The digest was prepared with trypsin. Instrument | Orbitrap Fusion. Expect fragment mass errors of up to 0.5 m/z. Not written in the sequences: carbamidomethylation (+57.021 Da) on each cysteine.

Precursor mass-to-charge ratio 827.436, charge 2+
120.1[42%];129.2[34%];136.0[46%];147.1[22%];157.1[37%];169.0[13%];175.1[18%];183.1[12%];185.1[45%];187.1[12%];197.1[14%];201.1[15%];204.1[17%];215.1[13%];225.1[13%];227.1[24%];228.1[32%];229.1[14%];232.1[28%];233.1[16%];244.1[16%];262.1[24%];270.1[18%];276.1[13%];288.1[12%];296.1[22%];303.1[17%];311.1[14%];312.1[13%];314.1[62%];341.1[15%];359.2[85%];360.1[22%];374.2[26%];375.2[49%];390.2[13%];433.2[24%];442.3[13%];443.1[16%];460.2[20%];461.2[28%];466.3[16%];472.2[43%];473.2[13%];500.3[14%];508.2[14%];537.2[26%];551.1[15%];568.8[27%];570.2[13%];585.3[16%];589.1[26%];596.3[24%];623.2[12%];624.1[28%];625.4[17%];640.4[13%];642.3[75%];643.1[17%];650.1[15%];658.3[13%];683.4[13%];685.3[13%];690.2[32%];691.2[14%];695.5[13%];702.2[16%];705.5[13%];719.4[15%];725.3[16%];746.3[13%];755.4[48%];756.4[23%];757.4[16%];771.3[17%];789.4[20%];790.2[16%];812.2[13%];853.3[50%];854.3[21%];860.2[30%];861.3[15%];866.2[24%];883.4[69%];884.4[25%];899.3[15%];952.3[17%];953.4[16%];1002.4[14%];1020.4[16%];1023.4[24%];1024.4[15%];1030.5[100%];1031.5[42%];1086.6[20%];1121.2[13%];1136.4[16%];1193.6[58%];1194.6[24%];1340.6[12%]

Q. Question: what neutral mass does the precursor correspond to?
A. 1652.857 Da, which is the difference m/z − 1.00728 multiplied by 2.

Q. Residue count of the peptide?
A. 14 residues in total.

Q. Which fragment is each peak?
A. [(1030.5, "y9"), (359.2, "y3"), (642.3, "y6"), (883.4, "y8"), (314.1, "b3"), (1193.6, "y10"), (755.4, "y7"), (136.0, "imm Y"), (185.1, "b2"), (472.2, "y4"), (120.1, "imm F"), (1031.5, "y9 isotope"), (157.1, "a2 or y1-H2O"), (624.1, "b5"), (461.2, "b4"), (884.4, "y8 isotope"), (596.3, "a5"), (1194.6, "y10 isotope"), (262.1, "y2"), (433.2, "a4 or y8-H2O++"), (756.4, "y7 isotope"), (296.1, "b3-H2O"), (360.1, "y3 isotope"), (175.1, "y1"), (771.3, "b6"), (585.3, "y5"), (443.1, "b4-H2O"), (244.1, "y2-H2O"), (899.3, "b7"), (473.2, "y4 isotope"), (442.3, "y8++"), (1340.6, "y11")]

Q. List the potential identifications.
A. SPEFYFQLGLLPSR
Confidence in the match: almost certain, 99%

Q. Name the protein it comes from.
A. Smallminded, isoform A (smid, Q9VS62, Drosophila melanogaster), residues 272 to 285.

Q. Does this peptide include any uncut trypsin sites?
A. None were missed.

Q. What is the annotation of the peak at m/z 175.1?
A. At m/z 175.1 the ion is y1, which denotes the last residue (R), charge 1+.